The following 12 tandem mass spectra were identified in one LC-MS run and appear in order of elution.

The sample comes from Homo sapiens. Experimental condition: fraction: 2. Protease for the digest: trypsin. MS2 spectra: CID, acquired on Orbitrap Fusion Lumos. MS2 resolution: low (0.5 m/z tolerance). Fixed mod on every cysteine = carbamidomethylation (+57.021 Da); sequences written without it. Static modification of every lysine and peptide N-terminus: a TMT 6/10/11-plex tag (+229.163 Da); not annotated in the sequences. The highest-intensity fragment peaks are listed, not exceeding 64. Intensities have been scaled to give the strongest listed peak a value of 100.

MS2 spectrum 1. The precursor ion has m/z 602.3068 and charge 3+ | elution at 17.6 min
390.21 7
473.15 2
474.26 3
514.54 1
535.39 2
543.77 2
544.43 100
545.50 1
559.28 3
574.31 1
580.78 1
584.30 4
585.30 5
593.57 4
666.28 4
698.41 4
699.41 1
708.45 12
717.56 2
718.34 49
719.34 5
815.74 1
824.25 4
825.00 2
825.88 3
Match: EDEDPAKGDQSR - 0.90
Annotated peaks:
390.21 7 y_3
473.15 2 n/a
474.26 3 b_2
514.54 1 n/a
535.39 2 n/a
543.77 2 n/a
544.43 100 y_8++
545.50 1 n/a
559.28 3 n/a
574.31 1 n/a
580.78 1 n/a
584.30 4 n/a
585.30 5 b_3-H2O
593.57 4 n/a
666.28 4 y_10++
698.41 4 n/a
699.41 1 n/a
708.45 12 b_9++
717.56 2 n/a
718.34 49 b_4
719.34 5 b_4 13C
815.74 1 n/a
824.25 4 n/a
825.00 2 n/a
825.88 3 n/a

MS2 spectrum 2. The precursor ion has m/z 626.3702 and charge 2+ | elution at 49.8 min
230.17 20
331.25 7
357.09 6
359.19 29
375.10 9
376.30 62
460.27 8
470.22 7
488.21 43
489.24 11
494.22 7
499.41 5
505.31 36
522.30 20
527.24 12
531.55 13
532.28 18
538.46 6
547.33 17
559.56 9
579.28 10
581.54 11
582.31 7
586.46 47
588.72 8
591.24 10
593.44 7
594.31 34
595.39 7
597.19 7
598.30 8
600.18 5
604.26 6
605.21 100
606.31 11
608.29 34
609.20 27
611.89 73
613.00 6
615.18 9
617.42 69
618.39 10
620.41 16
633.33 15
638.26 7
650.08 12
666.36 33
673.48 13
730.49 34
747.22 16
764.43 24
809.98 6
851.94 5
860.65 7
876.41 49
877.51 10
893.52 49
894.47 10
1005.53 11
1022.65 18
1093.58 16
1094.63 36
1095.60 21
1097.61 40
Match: EYGSPLK - 0.99
Annotated peaks:
230.17 20 n/a
331.25 7 a_1
357.09 6 n/a
359.19 29 b_1
375.10 9 n/a
376.30 62 y_1
460.27 8 n/a
470.22 7 n/a
488.21 43 n/a
489.24 11 n/a
494.22 7 a_2
499.41 5 n/a
505.31 36 n/a
522.30 20 b_2
527.24 12 n/a
531.55 13 n/a
532.28 18 n/a
538.46 6 n/a
547.33 17 n/a
559.56 9 n/a
579.28 10 b_3
581.54 11 n/a
582.31 7 n/a
586.46 47 y_3
588.72 8 n/a
591.24 10 n/a
593.44 7 n/a
594.31 34 n/a
595.39 7 n/a
597.19 7 n/a
598.30 8 n/a
600.18 5 n/a
604.26 6 n/a
605.21 100 n/a
606.31 11 n/a
608.29 34 n/a
609.20 27 n/a
611.89 73 n/a
613.00 6 n/a
615.18 9 n/a
617.42 69 precursor-H2O++
618.39 10 n/a
620.41 16 n/a
633.33 15 n/a
638.26 7 a_4
650.08 12 n/a
666.36 33 b_4
673.48 13 y_4
730.49 34 y_5
747.22 16 n/a
764.43 24 n/a
809.98 6 n/a
851.94 5 n/a
860.65 7 n/a
876.41 49 b_6
877.51 10 b_6 13C
893.52 49 y_6
894.47 10 y_6 13C
1005.53 11 n/a
1022.65 18 n/a
1093.58 16 n/a
1094.63 36 n/a
1095.60 21 n/a
1097.61 40 n/a

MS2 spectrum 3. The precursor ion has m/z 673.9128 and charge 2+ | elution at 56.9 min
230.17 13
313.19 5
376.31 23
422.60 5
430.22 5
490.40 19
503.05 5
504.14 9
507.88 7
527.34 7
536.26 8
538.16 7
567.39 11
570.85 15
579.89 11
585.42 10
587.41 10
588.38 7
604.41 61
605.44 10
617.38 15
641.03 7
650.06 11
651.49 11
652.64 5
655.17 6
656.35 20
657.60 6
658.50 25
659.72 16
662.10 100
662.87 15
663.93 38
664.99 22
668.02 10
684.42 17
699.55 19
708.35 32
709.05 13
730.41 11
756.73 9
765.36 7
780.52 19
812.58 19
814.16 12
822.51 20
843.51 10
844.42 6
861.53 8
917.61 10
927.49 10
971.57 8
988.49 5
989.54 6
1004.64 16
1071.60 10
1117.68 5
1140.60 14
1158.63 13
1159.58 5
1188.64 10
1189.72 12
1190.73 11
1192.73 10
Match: LSHYLQK - 0.90
Annotated peaks:
230.17 13 n/a
313.19 5 n/a
376.31 23 y_1
422.60 5 n/a
430.22 5 b_2
490.40 19 n/a
503.05 5 y_6++
504.14 9 y_2
507.88 7 n/a
527.34 7 n/a
536.26 8 n/a
538.16 7 n/a
567.39 11 b_3
570.85 15 n/a
579.89 11 n/a
585.42 10 n/a
587.41 10 n/a
588.38 7 n/a
604.41 61 n/a
605.44 10 n/a
617.38 15 y_3
641.03 7 n/a
650.06 11 n/a
651.49 11 n/a
652.64 5 n/a
655.17 6 n/a
656.35 20 n/a
657.60 6 n/a
658.50 25 n/a
659.72 16 n/a
662.10 100 n/a
662.87 15 n/a
663.93 38 n/a
664.99 22 n/a
668.02 10 n/a
684.42 17 n/a
699.55 19 n/a
708.35 32 n/a
709.05 13 n/a
730.41 11 b_4
756.73 9 n/a
765.36 7 n/a
780.52 19 y_4
812.58 19 n/a
814.16 12 n/a
822.51 20 n/a
843.51 10 b_5
844.42 6 b_5 13C
861.53 8 n/a
917.61 10 y_5
927.49 10 n/a
971.57 8 b_6
988.49 5 n/a
989.54 6 n/a
1004.64 16 y_6
1071.60 10 n/a
1117.68 5 n/a
1140.60 14 n/a
1158.63 13 n/a
1159.58 5 n/a
1188.64 10 n/a
1189.72 12 n/a
1190.73 11 n/a
1192.73 10 n/a

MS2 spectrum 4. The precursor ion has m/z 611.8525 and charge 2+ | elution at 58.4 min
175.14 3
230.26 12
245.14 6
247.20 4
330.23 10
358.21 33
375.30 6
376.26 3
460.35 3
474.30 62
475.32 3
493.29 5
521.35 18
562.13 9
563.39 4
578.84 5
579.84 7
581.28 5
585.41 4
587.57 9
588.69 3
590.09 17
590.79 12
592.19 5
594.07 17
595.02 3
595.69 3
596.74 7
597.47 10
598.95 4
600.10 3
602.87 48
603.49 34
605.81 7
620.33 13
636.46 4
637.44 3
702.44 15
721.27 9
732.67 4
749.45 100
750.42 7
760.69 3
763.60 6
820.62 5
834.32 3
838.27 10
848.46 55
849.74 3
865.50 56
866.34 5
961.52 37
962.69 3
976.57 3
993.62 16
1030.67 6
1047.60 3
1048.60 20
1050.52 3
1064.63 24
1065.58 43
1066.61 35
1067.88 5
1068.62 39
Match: QYVEVLSR - 0.99
Annotated peaks:
175.14 3 y_1
230.26 12 n/a
245.14 6 y_2-NH3
247.20 4 n/a
330.23 10 a_1
358.21 33 b_1
375.30 6 y_3
376.26 3 n/a
460.35 3 n/a
474.30 62 y_4
475.32 3 y_4 13C
493.29 5 a_2
521.35 18 b_2
562.13 9 n/a
563.39 4 n/a
578.84 5 n/a
579.84 7 n/a
581.28 5 n/a
585.41 4 y_5-H2O
587.57 9 n/a
588.69 3 n/a
590.09 17 n/a
590.79 12 n/a
592.19 5 n/a
594.07 17 n/a
595.02 3 n/a
595.69 3 n/a
596.74 7 n/a
597.47 10 n/a
598.95 4 n/a
600.10 3 n/a
602.87 48 precursor-H2O++
603.49 34 n/a
605.81 7 n/a
620.33 13 b_3
636.46 4 n/a
637.44 3 n/a
702.44 15 y_6
721.27 9 n/a
732.67 4 n/a
749.45 100 b_4
750.42 7 b_4 13C
760.69 3 n/a
763.60 6 n/a
820.62 5 n/a
834.32 3 n/a
838.27 10 n/a
848.46 55 b_5
849.74 3 n/a
865.50 56 y_7
866.34 5 y_7 13C
961.52 37 b_6
962.69 3 b_6 13C
976.57 3 n/a
993.62 16 n/a
1030.67 6 b_7-H2O
1047.60 3 n/a
1048.60 20 b_7
1050.52 3 n/a
1064.63 24 n/a
1065.58 43 n/a
1066.61 35 n/a
1067.88 5 n/a
1068.62 39 n/a

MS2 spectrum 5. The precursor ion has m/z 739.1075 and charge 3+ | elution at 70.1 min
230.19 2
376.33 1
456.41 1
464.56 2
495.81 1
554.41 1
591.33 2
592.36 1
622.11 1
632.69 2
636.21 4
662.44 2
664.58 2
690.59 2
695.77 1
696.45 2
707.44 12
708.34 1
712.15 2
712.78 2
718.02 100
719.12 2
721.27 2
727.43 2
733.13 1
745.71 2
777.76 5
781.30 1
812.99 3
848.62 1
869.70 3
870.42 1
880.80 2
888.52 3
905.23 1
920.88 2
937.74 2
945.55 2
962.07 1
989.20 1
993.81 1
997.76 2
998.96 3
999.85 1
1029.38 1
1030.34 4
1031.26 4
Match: LINKPM[+15.9949]VGPEAGGTK - 0.90
Annotated peaks:
230.19 2 n/a
376.33 1 n/a
456.41 1 n/a
464.56 2 n/a
495.81 1 n/a
554.41 1 n/a
591.33 2 n/a
592.36 1 n/a
622.11 1 n/a
632.69 2 n/a
636.21 4 n/a
662.44 2 y_5
664.58 2 n/a
690.59 2 n/a
695.77 1 n/a
696.45 2 n/a
707.44 12 n/a
708.34 1 n/a
712.15 2 n/a
712.78 2 n/a
718.02 100 n/a
719.12 2 n/a
721.27 2 n/a
727.43 2 n/a
733.13 1 n/a
745.71 2 n/a
777.76 5 b_10++
781.30 1 n/a
812.99 3 b_11++
848.62 1 n/a
869.70 3 n/a
870.42 1 n/a
880.80 2 n/a
888.52 3 y_7
905.23 1 n/a
920.88 2 n/a
937.74 2 n/a
945.55 2 y_8
962.07 1 n/a
989.20 1 n/a
993.81 1 n/a
997.76 2 n/a
998.96 3 n/a
999.85 1 n/a
1029.38 1 n/a
1030.34 4 n/a
1031.26 4 n/a

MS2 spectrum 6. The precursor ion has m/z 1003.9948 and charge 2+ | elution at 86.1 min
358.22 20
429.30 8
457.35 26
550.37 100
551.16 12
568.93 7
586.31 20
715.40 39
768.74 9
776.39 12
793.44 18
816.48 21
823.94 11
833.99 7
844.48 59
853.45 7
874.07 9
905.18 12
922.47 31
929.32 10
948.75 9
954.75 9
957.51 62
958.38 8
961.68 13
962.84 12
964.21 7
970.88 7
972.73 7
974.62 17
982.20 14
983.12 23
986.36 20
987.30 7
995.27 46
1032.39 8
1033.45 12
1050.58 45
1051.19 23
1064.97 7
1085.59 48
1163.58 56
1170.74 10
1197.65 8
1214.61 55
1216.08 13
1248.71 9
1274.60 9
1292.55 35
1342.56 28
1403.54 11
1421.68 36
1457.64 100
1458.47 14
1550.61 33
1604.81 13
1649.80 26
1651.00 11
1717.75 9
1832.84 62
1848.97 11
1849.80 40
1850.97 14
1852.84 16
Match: QVEEELQEQDFLDR - 0.99
Annotated peaks:
358.22 20 b_1
429.30 8 a_2
457.35 26 b_2
550.37 100 y_4
551.16 12 n/a
568.93 7 n/a
586.31 20 b_3
715.40 39 b_4
768.74 9 n/a
776.39 12 n/a
793.44 18 y_6
816.48 21 a_5
823.94 11 n/a
833.99 7 n/a
844.48 59 b_5
853.45 7 n/a
874.07 9 n/a
905.18 12 n/a
922.47 31 y_7
929.32 10 n/a
948.75 9 n/a
954.75 9 n/a
957.51 62 b_6
958.38 8 b_6 13C
961.68 13 n/a
962.84 12 n/a
964.21 7 n/a
970.88 7 n/a
972.73 7 n/a
974.62 17 n/a
982.20 14 n/a
983.12 23 n/a
986.36 20 n/a
987.30 7 n/a
995.27 46 precursor-H2O++
1032.39 8 y_8-H2O
1033.45 12 y_8-NH3
1050.58 45 y_8
1051.19 23 n/a
1064.97 7 n/a
1085.59 48 b_7
1163.58 56 y_9
1170.74 10 n/a
1197.65 8 b_8-NH3
1214.61 55 b_8
1216.08 13 n/a
1248.71 9 n/a
1274.60 9 y_10-H2O
1292.55 35 y_10
1342.56 28 b_9
1403.54 11 n/a
1421.68 36 y_11
1457.64 100 b_10
1458.47 14 b_10 13C
1550.61 33 y_12
1604.81 13 b_11
1649.80 26 y_13
1651.00 11 n/a
1717.75 9 b_12
1832.84 62 b_13
1848.97 11 n/a
1849.80 40 n/a
1850.97 14 n/a
1852.84 16 n/a

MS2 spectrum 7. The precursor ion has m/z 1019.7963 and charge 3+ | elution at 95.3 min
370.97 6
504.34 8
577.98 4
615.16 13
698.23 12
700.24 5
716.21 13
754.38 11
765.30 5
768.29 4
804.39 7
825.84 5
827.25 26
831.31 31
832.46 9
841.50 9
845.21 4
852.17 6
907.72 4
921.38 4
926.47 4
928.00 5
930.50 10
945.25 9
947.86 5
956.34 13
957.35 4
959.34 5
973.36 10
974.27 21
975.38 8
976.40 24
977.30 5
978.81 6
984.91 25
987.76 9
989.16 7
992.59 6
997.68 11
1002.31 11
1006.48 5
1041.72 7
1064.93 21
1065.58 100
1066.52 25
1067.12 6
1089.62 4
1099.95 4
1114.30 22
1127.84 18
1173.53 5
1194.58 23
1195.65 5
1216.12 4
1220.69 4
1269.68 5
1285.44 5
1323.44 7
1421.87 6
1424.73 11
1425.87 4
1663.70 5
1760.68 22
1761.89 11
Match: EDGSADGDPVQIDFIDSHVPGEDEER - 0.90
Annotated peaks:
370.97 6 n/a
504.34 8 n/a
577.98 4 y_10++
615.16 13 n/a
698.23 12 n/a
700.24 5 n/a
716.21 13 y_6-H2O
754.38 11 n/a
765.30 5 n/a
768.29 4 n/a
804.39 7 b_6
825.84 5 n/a
827.25 26 n/a
831.31 31 y_7
832.46 9 y_7 13C
841.50 9 n/a
845.21 4 n/a
852.17 6 n/a
907.72 4 n/a
921.38 4 n/a
926.47 4 n/a
928.00 5 n/a
930.50 10 y_8
945.25 9 n/a
947.86 5 n/a
956.34 13 n/a
957.35 4 n/a
959.34 5 n/a
973.36 10 n/a
974.27 21 n/a
975.38 8 n/a
976.40 24 b_8
977.30 5 b_8 13C
978.81 6 n/a
984.91 25 n/a
987.76 9 n/a
989.16 7 n/a
992.59 6 n/a
997.68 11 n/a
1002.31 11 n/a
1006.48 5 n/a
1041.72 7 y_18++
1064.93 21 b_18++
1065.58 100 n/a
1066.52 25 n/a
1067.12 6 n/a
1089.62 4 n/a
1099.95 4 n/a
1114.30 22 b_19++
1127.84 18 y_20++
1173.53 5 n/a
1194.58 23 n/a
1195.65 5 n/a
1216.12 4 n/a
1220.69 4 y_22++
1269.68 5 y_11
1285.44 5 n/a
1323.44 7 n/a
1421.87 6 n/a
1424.73 11 n/a
1425.87 4 n/a
1663.70 5 n/a
1760.68 22 n/a
1761.89 11 n/a

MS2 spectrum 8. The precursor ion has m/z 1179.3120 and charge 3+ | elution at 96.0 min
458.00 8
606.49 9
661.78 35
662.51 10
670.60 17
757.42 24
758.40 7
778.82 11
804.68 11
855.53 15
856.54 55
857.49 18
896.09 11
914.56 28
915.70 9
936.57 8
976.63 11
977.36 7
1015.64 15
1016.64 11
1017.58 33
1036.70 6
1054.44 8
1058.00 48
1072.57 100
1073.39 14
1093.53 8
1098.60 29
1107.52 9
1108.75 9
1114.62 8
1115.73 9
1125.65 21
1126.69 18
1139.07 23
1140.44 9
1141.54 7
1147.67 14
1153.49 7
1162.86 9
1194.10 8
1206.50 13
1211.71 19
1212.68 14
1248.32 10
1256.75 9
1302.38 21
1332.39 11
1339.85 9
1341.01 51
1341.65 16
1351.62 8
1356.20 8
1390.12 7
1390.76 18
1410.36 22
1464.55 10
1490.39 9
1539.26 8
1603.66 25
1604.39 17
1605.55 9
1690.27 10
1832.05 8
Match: TPETVVPTAPELQISTSTDQPVTPKPTSR - 0.99
Annotated peaks:
458.00 8 y_6++
606.49 9 y_9++
661.78 35 n/a
662.51 10 n/a
670.60 17 y_10++
757.42 24 b_5
758.40 7 b_5 13C
778.82 11 n/a
804.68 11 y_20+++
855.53 15 n/a
856.54 55 b_6
857.49 18 b_6 13C
896.09 11 n/a
914.56 28 y_6
915.70 9 y_6 13C
936.57 8 n/a
976.63 11 n/a
977.36 7 n/a
1015.64 15 y_7
1016.64 11 y_7 13C
1017.58 33 n/a
1036.70 6 n/a
1054.44 8 b_8
1058.00 48 n/a
1072.57 100 n/a
1073.39 14 n/a
1093.53 8 y_18++
1098.60 29 n/a
1107.52 9 n/a
1108.75 9 n/a
1114.62 8 y_8
1115.73 9 n/a
1125.65 21 b_9
1126.69 18 b_9 13C
1139.07 23 n/a
1140.44 9 n/a
1141.54 7 n/a
1147.67 14 n/a
1153.49 7 n/a
1162.86 9 n/a
1194.10 8 n/a
1206.50 13 y_20++
1211.71 19 y_9
1212.68 14 y_9 13C
1248.32 10 n/a
1256.75 9 n/a
1302.38 21 n/a
1332.39 11 n/a
1339.85 9 y_10
1341.01 51 y_23++
1341.65 16 n/a
1351.62 8 n/a
1356.20 8 n/a
1390.12 7 y_24++
1390.76 18 n/a
1410.36 22 n/a
1464.55 10 n/a
1490.39 9 y_26++
1539.26 8 b_25++
1603.66 25 y_28++
1604.39 17 n/a
1605.55 9 n/a
1690.27 10 n/a
1832.05 8 n/a

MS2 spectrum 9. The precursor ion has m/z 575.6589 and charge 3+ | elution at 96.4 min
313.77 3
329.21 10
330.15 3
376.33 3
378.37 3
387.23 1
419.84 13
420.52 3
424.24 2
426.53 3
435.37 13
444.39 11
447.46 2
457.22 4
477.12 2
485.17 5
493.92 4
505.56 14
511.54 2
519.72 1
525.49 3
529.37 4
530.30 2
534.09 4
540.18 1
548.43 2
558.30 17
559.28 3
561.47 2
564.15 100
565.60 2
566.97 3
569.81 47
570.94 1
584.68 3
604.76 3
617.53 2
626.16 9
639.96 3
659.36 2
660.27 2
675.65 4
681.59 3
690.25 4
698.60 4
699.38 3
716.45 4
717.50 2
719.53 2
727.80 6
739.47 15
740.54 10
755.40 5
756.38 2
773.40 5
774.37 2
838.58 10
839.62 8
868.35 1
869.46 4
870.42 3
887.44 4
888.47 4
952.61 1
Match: WIPLVNGGTTQGPR - 0.99
Annotated peaks:
313.77 3 n/a
329.21 10 y_3
330.15 3 n/a
376.33 3 n/a
378.37 3 n/a
387.23 1 n/a
419.84 13 b_5++
420.52 3 n/a
424.24 2 n/a
426.53 3 n/a
435.37 13 y_9-H2O++
444.39 11 y_9++
447.46 2 n/a
457.22 4 y_4
477.12 2 n/a
485.17 5 n/a
493.92 4 y_10++
505.56 14 b_7++
511.54 2 n/a
519.72 1 n/a
525.49 3 n/a
529.37 4 b_2
530.30 2 b_2 13C
534.09 4 n/a
540.18 1 n/a
548.43 2 n/a
558.30 17 y_5
559.28 3 y_5 13C
561.47 2 n/a
564.15 100 n/a
565.60 2 n/a
566.97 3 n/a
569.81 47 precursor-H2O+++
570.94 1 n/a
584.68 3 n/a
604.76 3 n/a
617.53 2 n/a
626.16 9 b_10-H2O++
639.96 3 n/a
659.36 2 y_6
660.27 2 n/a
675.65 4 n/a
681.59 3 n/a
690.25 4 n/a
698.60 4 n/a
699.38 3 n/a
716.45 4 y_7
717.50 2 y_7 13C
719.53 2 n/a
727.80 6 n/a
739.47 15 b_4
740.54 10 n/a
755.40 5 y_8-H2O
756.38 2 n/a
773.40 5 y_8
774.37 2 y_8 13C
838.58 10 b_5
839.62 8 n/a
868.35 1 n/a
869.46 4 y_9-H2O
870.42 3 n/a
887.44 4 y_9
888.47 4 n/a
952.61 1 b_6

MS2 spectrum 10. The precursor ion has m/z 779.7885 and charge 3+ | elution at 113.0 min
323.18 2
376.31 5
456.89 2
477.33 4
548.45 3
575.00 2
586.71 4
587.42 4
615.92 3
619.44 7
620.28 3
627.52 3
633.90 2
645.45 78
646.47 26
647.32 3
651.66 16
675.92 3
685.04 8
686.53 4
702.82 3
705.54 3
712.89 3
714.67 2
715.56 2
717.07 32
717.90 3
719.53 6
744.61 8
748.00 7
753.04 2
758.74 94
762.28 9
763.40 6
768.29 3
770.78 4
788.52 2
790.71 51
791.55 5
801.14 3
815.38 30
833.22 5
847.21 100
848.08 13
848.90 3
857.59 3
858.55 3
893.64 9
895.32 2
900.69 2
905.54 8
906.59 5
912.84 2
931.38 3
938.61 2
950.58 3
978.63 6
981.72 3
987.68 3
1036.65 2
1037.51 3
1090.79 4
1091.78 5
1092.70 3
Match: KVPELM[+15.9949]EMFLPATK - 0.99
Annotated peaks:
323.18 2 n/a
376.31 5 y_1
456.89 2 n/a
477.33 4 y_2
548.45 3 y_3
575.00 2 n/a
586.71 4 n/a
587.42 4 b_1
615.92 3 n/a
619.44 7 n/a
620.28 3 n/a
627.52 3 n/a
633.90 2 n/a
645.45 78 y_4
646.47 26 y_4 13C
647.32 3 n/a
651.66 16 b_7++
675.92 3 n/a
685.04 8 n/a
686.53 4 b_2
702.82 3 n/a
705.54 3 n/a
712.89 3 n/a
714.67 2 n/a
715.56 2 n/a
717.07 32 b_8++
717.90 3 n/a
719.53 6 n/a
744.61 8 n/a
748.00 7 n/a
753.04 2 n/a
758.74 94 y_5
762.28 9 n/a
763.40 6 n/a
768.29 3 n/a
770.78 4 n/a
788.52 2 n/a
790.71 51 b_9++
791.55 5 n/a
801.14 3 n/a
815.38 30 n/a
833.22 5 n/a
847.21 100 b_10++
848.08 13 n/a
848.90 3 n/a
857.59 3 n/a
858.55 3 n/a
893.64 9 n/a
895.32 2 n/a
900.69 2 n/a
905.54 8 y_6
906.59 5 y_6 13C
912.84 2 n/a
931.38 3 n/a
938.61 2 n/a
950.58 3 n/a
978.63 6 n/a
981.72 3 n/a
987.68 3 n/a
1036.65 2 y_7
1037.51 3 n/a
1090.79 4 n/a
1091.78 5 n/a
1092.70 3 n/a

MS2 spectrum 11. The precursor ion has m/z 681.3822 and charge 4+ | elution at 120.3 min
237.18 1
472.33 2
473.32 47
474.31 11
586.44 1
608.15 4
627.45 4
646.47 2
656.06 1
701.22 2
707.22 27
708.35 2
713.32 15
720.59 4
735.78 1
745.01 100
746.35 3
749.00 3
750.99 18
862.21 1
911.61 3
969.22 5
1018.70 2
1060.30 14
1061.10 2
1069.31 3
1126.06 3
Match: FSMPGFKGEGPEVDVTLPK - 0.99
Annotated peaks:
237.18 1 n/a
472.33 2 n/a
473.32 47 y_2
474.31 11 y_2 13C
586.44 1 y_3
608.15 4 n/a
627.45 4 b_7++
646.47 2 n/a
656.06 1 n/a
701.22 2 n/a
707.22 27 y_11++
708.35 2 n/a
713.32 15 n/a
720.59 4 b_9++
735.78 1 n/a
745.01 100 n/a
746.35 3 n/a
749.00 3 b_10++
750.99 18 n/a
862.21 1 n/a
911.61 3 b_13++
969.22 5 b_14++
1018.70 2 b_15++
1060.30 14 b_16-H2O++
1061.10 2 n/a
1069.31 3 b_16++
1126.06 3 b_17++

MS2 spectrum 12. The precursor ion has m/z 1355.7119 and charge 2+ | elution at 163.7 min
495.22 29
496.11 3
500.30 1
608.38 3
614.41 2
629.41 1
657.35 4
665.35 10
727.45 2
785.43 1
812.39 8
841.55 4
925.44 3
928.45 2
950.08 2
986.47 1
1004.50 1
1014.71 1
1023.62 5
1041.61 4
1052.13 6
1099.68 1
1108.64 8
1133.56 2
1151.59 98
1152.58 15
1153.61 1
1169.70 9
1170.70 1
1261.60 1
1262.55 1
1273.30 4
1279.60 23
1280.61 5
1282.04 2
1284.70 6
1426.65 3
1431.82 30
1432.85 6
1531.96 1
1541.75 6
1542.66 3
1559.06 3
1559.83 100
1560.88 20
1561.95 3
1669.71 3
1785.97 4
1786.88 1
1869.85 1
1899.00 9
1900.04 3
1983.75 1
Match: ATLVLNSLQDFQPELFGLPSYE - 0.99
Annotated peaks:
495.22 29 y_4
496.11 3 y_4 13C
500.30 1 n/a
608.38 3 y_5
614.41 2 b_4
629.41 1 n/a
657.35 4 n/a
665.35 10 y_6
727.45 2 n/a
785.43 1 n/a
812.39 8 y_7
841.55 4 b_6
925.44 3 y_8
928.45 2 n/a
950.08 2 n/a
986.47 1 n/a
1004.50 1 n/a
1014.71 1 n/a
1023.62 5 b_8-H2O
1041.61 4 b_8
1052.13 6 n/a
1099.68 1 n/a
1108.64 8 n/a
1133.56 2 y_10-H2O
1151.59 98 y_10
1152.58 15 y_10 13C
1153.61 1 n/a
1169.70 9 b_9
1170.70 1 b_9 13C
1261.60 1 y_11-H2O
1262.55 1 n/a
1273.30 4 n/a
1279.60 23 y_11
1280.61 5 y_11 13C
1282.04 2 n/a
1284.70 6 b_10
1426.65 3 y_12
1431.82 30 b_11
1432.85 6 b_11 13C
1531.96 1 n/a
1541.75 6 y_13
1542.66 3 y_13 13C
1559.06 3 n/a
1559.83 100 b_12
1560.88 20 b_12 13C
1561.95 3 n/a
1669.71 3 y_14
1785.97 4 b_14
1786.88 1 b_14 13C
1869.85 1 n/a
1899.00 9 b_15
1900.04 3 b_15 13C
1983.75 1 n/a